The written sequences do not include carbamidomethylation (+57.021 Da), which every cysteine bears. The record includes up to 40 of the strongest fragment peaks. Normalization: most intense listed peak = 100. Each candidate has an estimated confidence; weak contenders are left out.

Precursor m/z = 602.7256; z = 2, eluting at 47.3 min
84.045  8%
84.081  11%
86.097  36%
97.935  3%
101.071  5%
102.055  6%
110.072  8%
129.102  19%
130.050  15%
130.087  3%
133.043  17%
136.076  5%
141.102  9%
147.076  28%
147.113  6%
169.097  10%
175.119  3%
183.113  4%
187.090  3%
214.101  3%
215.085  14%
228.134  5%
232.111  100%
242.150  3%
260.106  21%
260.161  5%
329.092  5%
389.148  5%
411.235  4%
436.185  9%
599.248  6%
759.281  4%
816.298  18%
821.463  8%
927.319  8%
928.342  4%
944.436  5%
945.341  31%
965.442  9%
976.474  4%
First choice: CVEGCYCEK, confident
Molecular formula: C47H73N13O18S3; Theoretical neutral mass: 1203.4359 Da; Error: +0.6 ppm; Bond coverage: 6 of 8; Residues the ladder does not order: C1-V2, C7-E8
Annotation:
84.045  8% (imm(E-H2O))
84.081  11% (imm(K-NH3))
86.097  36% (?)
97.935  3% (?)
101.071  5% (?)
102.055  6% (imm(E))
110.072  8% (?)
129.102  19% (y1-H2O)
130.050  15% (?)
130.087  3% (y1-NH3)
133.043  17% (a1)
136.076  5% (imm(Y))
141.102  9% (?)
147.076  28% (?)
147.113  6% (y1)
169.097  10% (?)
175.119  3% (?)
183.113  4% (?)
187.090  3% (?)
214.101  3% (?)
215.085  14% (?)
228.134  5% (?)
232.111  100% (a2)
242.150  3% (?)
260.106  21% (b2)
260.161  5% (?)
329.092  5% (?)
389.148  5% (b3)
411.235  4% (?)
436.185  9% (y3)
599.248  6% (y4)
759.281  4% (y5)
816.298  18% (y6)
821.463  8% (?)
927.319  8% (?)
928.342  4% (?)
944.436  5% (?)
945.341  31% (y7)
965.442  9% (?)
976.474  4% (?)

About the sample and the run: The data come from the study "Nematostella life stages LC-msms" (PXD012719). Source organism: Nematostella vectensis. Cleavage enzyme: trypsin. Which instrument and fragmentation? Q Exactive and HCD.